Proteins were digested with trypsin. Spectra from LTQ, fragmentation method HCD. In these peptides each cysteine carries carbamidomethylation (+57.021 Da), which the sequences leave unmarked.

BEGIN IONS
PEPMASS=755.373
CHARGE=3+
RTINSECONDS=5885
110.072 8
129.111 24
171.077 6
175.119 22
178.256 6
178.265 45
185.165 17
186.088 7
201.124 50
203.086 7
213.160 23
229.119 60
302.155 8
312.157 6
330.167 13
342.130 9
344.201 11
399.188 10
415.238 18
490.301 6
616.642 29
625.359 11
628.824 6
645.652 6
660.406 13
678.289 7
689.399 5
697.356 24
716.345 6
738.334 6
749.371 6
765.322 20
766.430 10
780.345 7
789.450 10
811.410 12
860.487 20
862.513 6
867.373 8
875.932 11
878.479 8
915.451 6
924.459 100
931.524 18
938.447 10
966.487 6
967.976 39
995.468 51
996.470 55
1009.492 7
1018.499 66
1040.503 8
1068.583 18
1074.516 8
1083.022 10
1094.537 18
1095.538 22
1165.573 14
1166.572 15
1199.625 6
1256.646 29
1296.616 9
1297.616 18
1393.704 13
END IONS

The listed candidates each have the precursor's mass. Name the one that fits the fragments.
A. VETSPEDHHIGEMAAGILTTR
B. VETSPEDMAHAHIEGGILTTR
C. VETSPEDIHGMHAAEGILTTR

Option: C; peptide: VETSPEDIHGMHAAEGILTTR.

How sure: 99%
What each peak is:
110.072 → Imm-H
175.119 → y1+
201.124 → a2+
229.119 → b2+
312.157 → b3-H2O+
330.167 → b3+
342.130 → internal PED
399.188 → b4-H2O+
490.301 → y4+
628.824 → y12++
645.652 → y18+++
660.406 → y6+
697.356 → y13++
738.334 → b14++
749.371 → p-H2O+++
789.450 → y7+
811.410 → y15++
860.487 → y8+
875.932 → y16++
915.451 → y17-H2O++
924.459 → y17++
931.524 → y9+
967.976 → y18++
1009.492 → y19-H2O++
1018.499 → y19++
1068.583 → y10+
1074.516 → y20-NH3++
1083.022 → y20++
1199.625 → y11+
1256.646 → y12+
1393.704 → y13+